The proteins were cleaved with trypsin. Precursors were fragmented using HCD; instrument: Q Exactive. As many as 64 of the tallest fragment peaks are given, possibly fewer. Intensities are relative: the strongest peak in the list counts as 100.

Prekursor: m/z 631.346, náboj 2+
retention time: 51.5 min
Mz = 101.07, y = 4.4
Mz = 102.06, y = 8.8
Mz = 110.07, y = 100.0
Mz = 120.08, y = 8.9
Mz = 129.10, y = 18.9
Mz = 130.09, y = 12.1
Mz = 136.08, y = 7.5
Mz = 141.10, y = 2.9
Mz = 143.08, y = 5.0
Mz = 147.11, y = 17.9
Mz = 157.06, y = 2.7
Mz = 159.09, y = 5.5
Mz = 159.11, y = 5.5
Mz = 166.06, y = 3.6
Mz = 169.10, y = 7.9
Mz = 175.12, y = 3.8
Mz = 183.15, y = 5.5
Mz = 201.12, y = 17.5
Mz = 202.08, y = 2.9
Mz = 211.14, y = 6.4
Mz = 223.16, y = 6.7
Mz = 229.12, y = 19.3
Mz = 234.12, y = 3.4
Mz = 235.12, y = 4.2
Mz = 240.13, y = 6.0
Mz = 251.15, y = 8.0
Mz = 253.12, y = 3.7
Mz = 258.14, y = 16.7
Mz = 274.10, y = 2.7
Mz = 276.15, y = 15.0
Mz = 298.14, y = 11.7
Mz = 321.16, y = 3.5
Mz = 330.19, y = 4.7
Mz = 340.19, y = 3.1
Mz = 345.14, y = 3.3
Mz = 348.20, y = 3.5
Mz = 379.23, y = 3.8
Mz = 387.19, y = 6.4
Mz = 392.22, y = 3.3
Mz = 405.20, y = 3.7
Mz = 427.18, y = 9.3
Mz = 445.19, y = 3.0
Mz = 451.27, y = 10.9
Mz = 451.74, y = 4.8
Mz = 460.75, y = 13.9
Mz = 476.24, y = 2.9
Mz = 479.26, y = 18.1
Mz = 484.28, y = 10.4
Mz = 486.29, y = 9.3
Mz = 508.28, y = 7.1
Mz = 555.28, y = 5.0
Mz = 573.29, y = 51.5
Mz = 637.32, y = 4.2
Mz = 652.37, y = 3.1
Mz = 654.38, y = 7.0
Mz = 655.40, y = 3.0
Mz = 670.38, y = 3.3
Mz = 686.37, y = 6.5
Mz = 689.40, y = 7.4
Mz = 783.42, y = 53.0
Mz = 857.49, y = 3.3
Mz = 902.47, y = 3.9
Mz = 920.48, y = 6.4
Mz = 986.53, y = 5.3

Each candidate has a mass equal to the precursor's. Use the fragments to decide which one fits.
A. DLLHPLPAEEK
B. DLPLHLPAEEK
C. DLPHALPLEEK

Selected: A, DLLHPLPAEEK. Totals of matched b and y ions: 14 for A, 10 for B and 6 for C.

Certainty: 99%
Peak assignments:
110.07  H immonium
783.42  y7
573.29  y5
229.12  b2
129.10  y1-H2O
479.26  b4
147.11  y1
201.12  a2
258.14  y2-H2O
276.15  y2
460.75  y8²⁺
130.09  y1-NH3
298.14  internal PAE
451.27  a4
427.18  internal PAEE
102.06  E immonium
251.15  internal LH
169.10  internal PA
689.40  b6
508.28  y9-H2O²⁺
223.16  internal LH-CO
686.37  y6
211.14  internal PL
387.19  y3-H2O
920.48  y8
183.15  internal PL-CO
986.53  b9
555.28  y5-H2O
451.74  y8-H2O²⁺
637.32  internal PLPAEE
235.12  internal HP
902.47  y8-H2O
379.23  internal PLPA
405.20  y3
348.20  internal LHP
857.49  b8
141.10  internal PA-CO
476.24  y4